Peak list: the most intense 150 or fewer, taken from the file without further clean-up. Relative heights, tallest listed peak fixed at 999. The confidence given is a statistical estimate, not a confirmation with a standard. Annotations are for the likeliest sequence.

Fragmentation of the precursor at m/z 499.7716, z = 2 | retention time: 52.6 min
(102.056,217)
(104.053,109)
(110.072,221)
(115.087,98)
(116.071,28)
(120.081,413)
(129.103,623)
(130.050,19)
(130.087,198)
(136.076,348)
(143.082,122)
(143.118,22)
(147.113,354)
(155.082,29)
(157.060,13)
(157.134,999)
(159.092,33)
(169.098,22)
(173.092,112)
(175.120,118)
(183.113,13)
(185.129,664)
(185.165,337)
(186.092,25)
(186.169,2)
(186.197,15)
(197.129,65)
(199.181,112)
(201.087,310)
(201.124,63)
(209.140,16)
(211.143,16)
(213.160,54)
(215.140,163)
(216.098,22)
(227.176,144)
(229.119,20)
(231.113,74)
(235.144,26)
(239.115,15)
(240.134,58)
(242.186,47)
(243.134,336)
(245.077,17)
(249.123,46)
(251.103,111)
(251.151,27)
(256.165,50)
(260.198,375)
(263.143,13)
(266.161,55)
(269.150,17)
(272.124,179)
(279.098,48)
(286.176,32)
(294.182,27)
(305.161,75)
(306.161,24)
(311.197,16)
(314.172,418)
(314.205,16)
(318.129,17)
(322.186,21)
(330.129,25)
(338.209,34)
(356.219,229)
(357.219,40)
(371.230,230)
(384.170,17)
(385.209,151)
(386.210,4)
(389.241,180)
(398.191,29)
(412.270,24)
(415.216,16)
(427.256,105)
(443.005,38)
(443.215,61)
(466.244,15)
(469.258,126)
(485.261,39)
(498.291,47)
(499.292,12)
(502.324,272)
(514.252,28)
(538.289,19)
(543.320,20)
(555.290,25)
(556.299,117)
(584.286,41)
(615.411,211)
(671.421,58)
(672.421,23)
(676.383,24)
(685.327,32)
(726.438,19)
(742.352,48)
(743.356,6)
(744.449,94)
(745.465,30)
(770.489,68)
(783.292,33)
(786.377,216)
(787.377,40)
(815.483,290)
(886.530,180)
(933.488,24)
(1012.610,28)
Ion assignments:
120.081 F immonium
175.120 y1
185.165 a2
186.169 a2 M+1
213.160 b2
305.161 y2-NH3
306.161 y2-NH3 M+1
314.205 b3
322.186 y2
469.258 y3
584.286 y4
685.327 y5
786.377 y6
787.377 y6 M+1
ID: VITTDFFR
Confidence: strong, 90%
Molecular formula: C47H71N11O13
Monoisotopic mass: 997.5233 Da
Precursor mass error: +5.4 ppm
Bond coverage: 6 of 7
Likely also present: LAAEILELK/2 at m/z 500.31, with y1 147.113, b2 185.129, b3 256.165, y2 260.198, b4 385.209, y3 389.241, b5 498.291, y4 502.324, y5 615.411, y6 744.449, y7 815.483, y8 886.530

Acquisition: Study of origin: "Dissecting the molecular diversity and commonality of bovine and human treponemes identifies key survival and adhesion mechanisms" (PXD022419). The proteins were cleaved with trypsin. Measurements were performed with Q Exactive as the instrument.